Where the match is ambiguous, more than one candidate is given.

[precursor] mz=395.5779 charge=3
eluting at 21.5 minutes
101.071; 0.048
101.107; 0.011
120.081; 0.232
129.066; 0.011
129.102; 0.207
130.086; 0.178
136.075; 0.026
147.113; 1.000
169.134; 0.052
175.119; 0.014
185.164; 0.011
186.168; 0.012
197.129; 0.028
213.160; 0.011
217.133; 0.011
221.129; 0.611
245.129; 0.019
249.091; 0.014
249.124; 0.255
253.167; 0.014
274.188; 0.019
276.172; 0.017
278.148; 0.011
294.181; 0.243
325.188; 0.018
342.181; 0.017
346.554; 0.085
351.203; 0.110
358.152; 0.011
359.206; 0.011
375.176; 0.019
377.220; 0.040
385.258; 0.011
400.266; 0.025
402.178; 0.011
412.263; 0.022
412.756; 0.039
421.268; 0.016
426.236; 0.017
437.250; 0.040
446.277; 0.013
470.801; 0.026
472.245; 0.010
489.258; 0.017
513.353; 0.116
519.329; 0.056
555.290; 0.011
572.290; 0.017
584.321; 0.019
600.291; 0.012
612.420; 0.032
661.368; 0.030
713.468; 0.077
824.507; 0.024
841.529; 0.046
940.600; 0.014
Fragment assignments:
147.113: y1+ +K
400.266: y3+ +RP
513.353: y4+ +I
612.420: y5+ +V
713.468: y6+ +T
841.529: y7+ +Q
421.268: y7++
940.600: y8+ +V
470.801: y8++
519.329: y9++ +P
346.554: y9+++
245.129: b2+ +FP
129.102: y1-H2O+
130.086: y1-NH3+
824.507: y7-NH3+
412.263: y7-H2O++
412.756: y7-NH3++
555.290: b5-H2O+
217.133: a2+
169.134: int. PV-CO
185.164: int. VI-CO
197.129: int. PV
213.160: int. VI
325.188: int. PVQ
426.236: int. PVQT
101.071: immonium Q
101.107: immonium K
120.081: immonium F
ID: FPVQTVIRPK
ID confidence: 99%
Modifications: none
Molecular formula: C56H93N15O13
Precursor error: +3.5 ppm
Share of listed intensity explained: 60%
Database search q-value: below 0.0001
From protein: sulfate adenylyltransferase (Celly_1971, F0RD92)
Species: Cellulophaga lytica
Measured neutral mass: 1183.712 Da
Residues the ladder does not order: R8-P9

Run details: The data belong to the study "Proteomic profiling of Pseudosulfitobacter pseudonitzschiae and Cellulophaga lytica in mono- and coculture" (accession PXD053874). The study's record names Cellulophaga lytica and Pseudosulfitobacter pseudonitzschiae. Peptides were generated by digestion with trypsin. Setup: Orbitrap Exploris 480, HCD.